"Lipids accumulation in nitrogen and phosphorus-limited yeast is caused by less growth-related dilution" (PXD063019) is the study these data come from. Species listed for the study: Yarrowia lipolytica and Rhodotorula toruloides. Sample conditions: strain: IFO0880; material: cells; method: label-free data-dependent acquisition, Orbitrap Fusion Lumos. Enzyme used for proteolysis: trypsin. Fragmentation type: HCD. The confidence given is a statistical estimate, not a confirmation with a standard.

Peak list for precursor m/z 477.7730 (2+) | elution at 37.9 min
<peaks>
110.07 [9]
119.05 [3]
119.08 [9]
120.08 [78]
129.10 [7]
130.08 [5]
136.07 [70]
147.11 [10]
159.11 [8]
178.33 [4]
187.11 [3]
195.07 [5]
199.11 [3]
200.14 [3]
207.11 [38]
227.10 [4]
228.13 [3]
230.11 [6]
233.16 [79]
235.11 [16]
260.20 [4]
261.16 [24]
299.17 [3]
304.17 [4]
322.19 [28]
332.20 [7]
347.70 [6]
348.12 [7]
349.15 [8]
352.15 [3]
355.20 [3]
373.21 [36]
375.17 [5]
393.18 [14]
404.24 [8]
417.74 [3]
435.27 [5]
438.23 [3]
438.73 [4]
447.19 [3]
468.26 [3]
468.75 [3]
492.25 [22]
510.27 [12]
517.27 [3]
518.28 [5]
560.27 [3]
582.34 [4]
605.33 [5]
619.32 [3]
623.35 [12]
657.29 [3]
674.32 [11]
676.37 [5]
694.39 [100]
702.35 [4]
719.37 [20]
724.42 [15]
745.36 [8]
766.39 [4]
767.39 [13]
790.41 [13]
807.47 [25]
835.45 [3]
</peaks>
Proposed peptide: FLALHPEK
Probability: 99%
Alternatives: n/a
PTMs: none
Precursor mass error: -2.1 ppm
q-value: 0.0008
Observed mass: 953.531 Da
Residues the ladder does not order: P6-E7
What each peak is:
<peaks>
110.07 [9] = Imm-H
119.05 [3] = unknown
119.08 [9] = unknown
120.08 [78] = Imm-F
129.10 [7] = y1-H2O
130.08 [5] = y1-NH3
136.07 [70] = unknown
147.11 [10] = y1
159.11 [8] = unknown
178.33 [4] = unknown
187.11 [3] = unknown
195.07 [5] = unknown
199.11 [3] = int. PE-CO
200.14 [3] = unknown
207.11 [38] = unknown
227.10 [4] = int. PE
228.13 [3] = unknown
230.11 [6] = unknown
233.16 [79] = a2
235.11 [16] = unknown
260.20 [4] = unknown
261.16 [24] = b2
299.17 [3] = unknown
304.17 [4] = unknown
322.19 [28] = int. ALH
332.20 [7] = b3
347.70 [6] = y6^2
348.12 [7] = unknown
349.15 [8] = unknown
352.15 [3] = unknown
355.20 [3] = y3-H2O
373.21 [36] = y3
375.17 [5] = unknown
393.18 [14] = unknown
404.24 [8] = y7^2
417.74 [3] = unknown
435.27 [5] = int. LALH
438.23 [3] = unknown
438.73 [4] = unknown
447.19 [3] = unknown
468.26 [3] = unknown
468.75 [3] = unknown
492.25 [22] = y4-H2O
510.27 [12] = y4
517.27 [3] = unknown
518.28 [5] = unknown
560.27 [3] = unknown
582.34 [4] = b5
605.33 [5] = y5-H2O
619.32 [3] = unknown
623.35 [12] = y5
657.29 [3] = unknown
674.32 [11] = unknown
676.37 [5] = y6-H2O
694.39 [100] = y6
702.35 [4] = unknown
719.37 [20] = unknown
724.42 [15] = unknown
745.36 [8] = unknown
766.39 [4] = unknown
767.39 [13] = unknown
790.41 [13] = unknown
807.47 [25] = y7
835.45 [3] = unknown
</peaks>